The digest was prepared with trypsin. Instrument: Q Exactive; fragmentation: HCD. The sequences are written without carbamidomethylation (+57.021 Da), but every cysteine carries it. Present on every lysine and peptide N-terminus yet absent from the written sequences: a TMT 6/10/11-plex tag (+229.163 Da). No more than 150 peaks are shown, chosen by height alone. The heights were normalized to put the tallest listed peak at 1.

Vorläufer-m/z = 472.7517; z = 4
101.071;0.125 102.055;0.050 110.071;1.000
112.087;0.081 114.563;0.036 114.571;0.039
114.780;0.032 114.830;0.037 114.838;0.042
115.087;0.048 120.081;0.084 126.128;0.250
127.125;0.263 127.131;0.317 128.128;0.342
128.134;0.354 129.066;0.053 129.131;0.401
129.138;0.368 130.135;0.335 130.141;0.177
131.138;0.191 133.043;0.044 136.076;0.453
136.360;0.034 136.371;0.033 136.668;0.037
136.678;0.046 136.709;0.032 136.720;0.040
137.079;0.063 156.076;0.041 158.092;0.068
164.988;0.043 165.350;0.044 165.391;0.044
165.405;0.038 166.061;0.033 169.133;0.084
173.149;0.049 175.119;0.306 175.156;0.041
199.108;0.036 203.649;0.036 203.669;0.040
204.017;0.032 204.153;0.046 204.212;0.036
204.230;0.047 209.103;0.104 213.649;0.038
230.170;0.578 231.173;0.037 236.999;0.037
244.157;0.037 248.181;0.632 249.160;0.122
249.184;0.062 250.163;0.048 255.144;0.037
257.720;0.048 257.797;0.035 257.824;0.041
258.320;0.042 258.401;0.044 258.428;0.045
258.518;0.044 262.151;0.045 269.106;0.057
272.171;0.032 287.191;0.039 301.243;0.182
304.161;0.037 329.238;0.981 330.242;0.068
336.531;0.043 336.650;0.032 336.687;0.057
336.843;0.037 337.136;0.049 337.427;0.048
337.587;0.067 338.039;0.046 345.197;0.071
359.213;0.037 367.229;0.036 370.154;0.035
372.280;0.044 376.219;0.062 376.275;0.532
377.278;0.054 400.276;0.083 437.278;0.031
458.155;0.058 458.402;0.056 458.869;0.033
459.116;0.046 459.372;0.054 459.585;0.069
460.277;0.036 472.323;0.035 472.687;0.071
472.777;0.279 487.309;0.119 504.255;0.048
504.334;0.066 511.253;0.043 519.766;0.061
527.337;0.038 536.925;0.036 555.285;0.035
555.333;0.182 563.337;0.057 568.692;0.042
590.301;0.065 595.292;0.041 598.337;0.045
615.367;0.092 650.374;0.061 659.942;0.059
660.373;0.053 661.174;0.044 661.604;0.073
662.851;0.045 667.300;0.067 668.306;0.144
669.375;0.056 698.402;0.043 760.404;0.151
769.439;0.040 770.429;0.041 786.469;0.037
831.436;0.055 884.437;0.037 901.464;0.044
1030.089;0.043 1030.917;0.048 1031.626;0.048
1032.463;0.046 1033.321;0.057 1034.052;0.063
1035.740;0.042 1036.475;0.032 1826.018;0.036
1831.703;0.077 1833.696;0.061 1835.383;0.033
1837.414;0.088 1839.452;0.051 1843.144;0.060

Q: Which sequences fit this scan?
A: VPENTMHAM[Oxidation]QQK 0.98

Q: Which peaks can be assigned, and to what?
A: 110.071 (imm H) | 329.238 (b1) | 230.170 (whole tag) | 376.275 (y1) | 129.131 (reporter ion) | 129.138 (reporter ion) | 128.134 (reporter ion) | 128.128 (reporter ion) | 130.135 (reporter ion) | 127.131 (reporter ion) | 127.125 (reporter ion) | 126.128 (reporter ion) | 131.138 (reporter ion) | 301.243 (a1) | 555.333 (b3) | 130.141 (reporter ion) | 101.071 (imm Q) | 487.309 (y2-NH3) | 615.367 (y3-NH3) | 330.242 (b1+i) | 504.334 (y2) | 519.766 (b7^2) | 669.375 (b4) | 377.278 (y1+i) | 102.055 (imm E) | 901.464 (b6) | 511.253 (b7-NH3^2) | 770.429 (b5) | 527.337 (a3) | 884.437 (b6-NH3) | 786.469 (y5-CH4SO) | 231.173 (whole tag+i) | 244.157 (y2-NH3^2) | 370.154 (internal-TMH) | 555.285 (b8^2)

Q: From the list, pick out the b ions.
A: b1, b3, b4, b5, b6, b7 and b8.

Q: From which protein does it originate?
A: Alpha-actinin-1 (Actn1, Q7TPR4), residues 301 to 312.

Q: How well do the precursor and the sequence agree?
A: Calc. m/z 472.7510, error +1.5 ppm.